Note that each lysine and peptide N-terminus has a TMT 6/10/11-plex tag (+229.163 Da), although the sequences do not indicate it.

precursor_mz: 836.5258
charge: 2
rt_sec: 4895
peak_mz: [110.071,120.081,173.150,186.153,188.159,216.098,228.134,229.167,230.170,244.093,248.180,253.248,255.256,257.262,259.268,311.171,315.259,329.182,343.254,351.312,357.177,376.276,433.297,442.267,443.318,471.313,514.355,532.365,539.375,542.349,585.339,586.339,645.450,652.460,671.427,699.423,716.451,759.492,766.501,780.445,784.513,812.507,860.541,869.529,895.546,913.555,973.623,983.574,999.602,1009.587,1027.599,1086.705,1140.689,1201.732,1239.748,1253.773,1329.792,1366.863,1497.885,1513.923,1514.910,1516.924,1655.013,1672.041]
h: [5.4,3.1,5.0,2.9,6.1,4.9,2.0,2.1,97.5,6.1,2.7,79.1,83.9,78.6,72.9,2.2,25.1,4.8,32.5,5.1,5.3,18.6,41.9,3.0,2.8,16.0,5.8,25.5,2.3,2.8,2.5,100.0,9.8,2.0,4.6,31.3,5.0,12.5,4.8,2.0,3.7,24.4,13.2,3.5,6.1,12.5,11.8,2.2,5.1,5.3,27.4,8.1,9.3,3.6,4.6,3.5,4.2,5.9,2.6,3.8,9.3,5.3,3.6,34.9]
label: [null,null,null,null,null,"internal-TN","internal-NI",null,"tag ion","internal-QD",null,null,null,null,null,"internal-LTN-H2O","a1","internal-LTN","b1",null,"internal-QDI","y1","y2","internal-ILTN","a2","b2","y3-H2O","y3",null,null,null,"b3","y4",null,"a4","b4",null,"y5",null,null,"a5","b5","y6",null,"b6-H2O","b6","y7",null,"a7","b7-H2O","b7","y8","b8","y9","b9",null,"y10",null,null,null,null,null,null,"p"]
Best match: IQDILTNIVGK
Match probability: 99%
Formula: C70[13C]8H136N16[15N]2O21; Monoisotopic mass: 1671.0337 Da; Mass error: +2.0 ppm; Explained intensity: 61%; Cleavages seen: 10 of 10; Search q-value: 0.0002; Protein match: Glutaredoxin-C4 (KIW84_013931, A0A9D5GYG8); Protein positions: 84-94; Observed mass: 1671.037 Da
Probably co-isolated: IPVINPATQNIIGDIPAATK [z=3] - 539.38 = b3, 652.46 = b4, 716.45 = y5, 766.50 = b5

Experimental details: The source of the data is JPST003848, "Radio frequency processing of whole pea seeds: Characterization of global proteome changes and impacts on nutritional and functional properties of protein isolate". The sample is from Lathyrus oleraceus subsp. oleraceus. Conditions of this sample: material: seed protein isolate. Proteins were proteolysed with trypsin. MS/MS acquired on Q Exactive.